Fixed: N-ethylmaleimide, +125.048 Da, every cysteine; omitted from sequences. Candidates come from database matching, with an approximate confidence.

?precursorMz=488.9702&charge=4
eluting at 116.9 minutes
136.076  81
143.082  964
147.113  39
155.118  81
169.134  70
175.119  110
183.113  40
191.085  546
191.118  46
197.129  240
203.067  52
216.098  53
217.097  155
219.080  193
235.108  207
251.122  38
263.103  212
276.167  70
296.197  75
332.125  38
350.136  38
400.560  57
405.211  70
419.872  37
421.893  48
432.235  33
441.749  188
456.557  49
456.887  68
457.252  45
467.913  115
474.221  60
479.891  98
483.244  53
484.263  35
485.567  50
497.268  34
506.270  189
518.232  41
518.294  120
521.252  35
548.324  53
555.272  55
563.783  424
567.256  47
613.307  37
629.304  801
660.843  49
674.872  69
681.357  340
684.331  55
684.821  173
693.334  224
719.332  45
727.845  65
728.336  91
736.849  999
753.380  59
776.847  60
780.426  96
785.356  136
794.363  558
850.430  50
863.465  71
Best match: SMFDSQMDELREAHTR, probability 99%
Chemical formula: C79H125N25O29S2
Theoretical neutral mass: 1951.8516 Da
Precursor mass error: +0.0 ppm
Backbone bonds with an ion: 12 of 15
Source protein: Kinesin heavy chain (Khc, P17210)
Residues whose order the peaks leave open: S1-M2, L10-R11, A13-H14
Fragment matches: 175.119 is y1, 191.085 is a2, 203.067 is internal-DS, 216.098 is internal-SQ, 219.080 is b2, 235.108 is internal-FD-CO, 263.103 is internal-FD, 276.167 is y2, 332.125 is internal-FDS-H2O, 350.136 is internal-FDS, 419.872 is y10+++, 441.749 is y7++, 484.263 is y4, 497.268 is y8-H2O++, 506.270 is y8++, 555.272 is y9-NH3++, 563.783 is y9++, 613.307 is y5, 629.304 is y10++, 684.331 is y11-H2O++, 684.821 is y11-NH3++, 693.334 is y11++, 727.845 is y12-H2O++, 728.336 is y12-NH3++, 736.849 is y12++, 785.356 is y13-H2O++, 794.363 is y13++

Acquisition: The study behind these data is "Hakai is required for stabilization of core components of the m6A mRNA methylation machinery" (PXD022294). The analysed material came from Drosophila melanogaster. Sample conditions: strain: S2R+; material: cells; genotype: control knockdown (lacZ dsRNA). Protein digestion was performed with trypsin. The measurements used Q Exactive Plus as the mass spectrometer and HCD for fragmentation.